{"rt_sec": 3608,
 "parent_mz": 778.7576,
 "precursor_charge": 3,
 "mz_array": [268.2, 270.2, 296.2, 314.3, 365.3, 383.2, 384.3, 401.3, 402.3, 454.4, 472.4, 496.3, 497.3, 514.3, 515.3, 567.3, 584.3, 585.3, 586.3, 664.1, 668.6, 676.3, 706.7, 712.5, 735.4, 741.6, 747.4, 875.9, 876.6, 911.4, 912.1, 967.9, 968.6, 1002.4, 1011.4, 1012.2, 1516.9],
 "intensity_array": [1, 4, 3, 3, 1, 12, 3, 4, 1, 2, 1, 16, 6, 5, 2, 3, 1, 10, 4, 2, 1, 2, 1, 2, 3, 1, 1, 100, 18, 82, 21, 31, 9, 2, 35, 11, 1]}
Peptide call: (+42.01)-ASLSLAPVNIFK(+304.21)AGADEER
Conf.: 90%
Molecular formula: C96[13C]7H168N27[15N]O33 | Matched intensity: 80% | Cleavages seen: 6 of 18 | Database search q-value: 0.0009 | Source protein: T-complex protein 1 subunit beta (Cct2, Q5XIM9) | Precursor neutral mass: 2333.251 Da
Annotation: {"296.2": "b3-H2O", "314.3": "b3", "383.2": "b4-H2O", "384.3": "b4-H2O isotope", "401.3": "b4", "402.3": "b4 isotope", "496.3": "b5-H2O", "497.3": "b5-H2O isotope", "514.3": "b5", "515.3": "b5 isotope", "567.3": "b6-H2O", "585.3": "b6", "586.3": "b6 isotope", "676.3": "y6", "747.4": "y7", "875.9": "y13^2+", "911.4": "y14^2+", "967.9": "y15^2+", "1011.4": "y16^2+"}

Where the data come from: Biological source: Rattus rattus. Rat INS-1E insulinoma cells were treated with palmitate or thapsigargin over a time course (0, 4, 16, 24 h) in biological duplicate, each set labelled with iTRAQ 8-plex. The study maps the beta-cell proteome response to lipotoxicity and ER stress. The sample: material: INS-1E insulinoma cells; strain: INS-1E. Digestion enzyme: trypsin. Note that the data were acquired on LTQ Orbitrap Velos with CID fragmentation. Fragment m/z values are accurate only to about 0.5.